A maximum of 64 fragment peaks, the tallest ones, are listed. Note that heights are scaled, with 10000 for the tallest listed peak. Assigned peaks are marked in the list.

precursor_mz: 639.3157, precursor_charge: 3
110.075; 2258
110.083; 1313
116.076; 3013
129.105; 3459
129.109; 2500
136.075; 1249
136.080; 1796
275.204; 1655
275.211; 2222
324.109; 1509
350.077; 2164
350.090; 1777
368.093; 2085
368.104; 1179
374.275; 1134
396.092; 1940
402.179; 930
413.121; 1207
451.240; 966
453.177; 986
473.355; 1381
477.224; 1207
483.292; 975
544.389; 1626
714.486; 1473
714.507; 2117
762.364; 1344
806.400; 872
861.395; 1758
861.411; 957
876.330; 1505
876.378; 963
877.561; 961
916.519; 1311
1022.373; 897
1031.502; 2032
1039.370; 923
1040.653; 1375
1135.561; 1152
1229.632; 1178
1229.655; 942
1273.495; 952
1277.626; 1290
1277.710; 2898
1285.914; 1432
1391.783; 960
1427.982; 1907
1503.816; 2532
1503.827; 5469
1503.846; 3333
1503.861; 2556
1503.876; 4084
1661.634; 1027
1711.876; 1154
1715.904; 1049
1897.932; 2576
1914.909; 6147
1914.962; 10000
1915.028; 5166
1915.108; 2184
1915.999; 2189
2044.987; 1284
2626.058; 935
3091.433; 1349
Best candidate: no reliable match

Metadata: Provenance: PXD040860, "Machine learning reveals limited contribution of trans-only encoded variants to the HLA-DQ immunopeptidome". Organism(s): Homo sapiens. Experimental condition: run type: fraction series; strain: IHW09100; material: HLA-homozygous B lymphoblastoid cells; medium: RPMI with 15% fetal bovine serum and sodium pyruvate; extract: HLA-DQ-bound peptides (SPVL3 antibody affinity eluate); fraction: RP-HPLC fraction 19. The peptides were not produced by a protease digestion step. Spectrometer: TripleTOF 5600.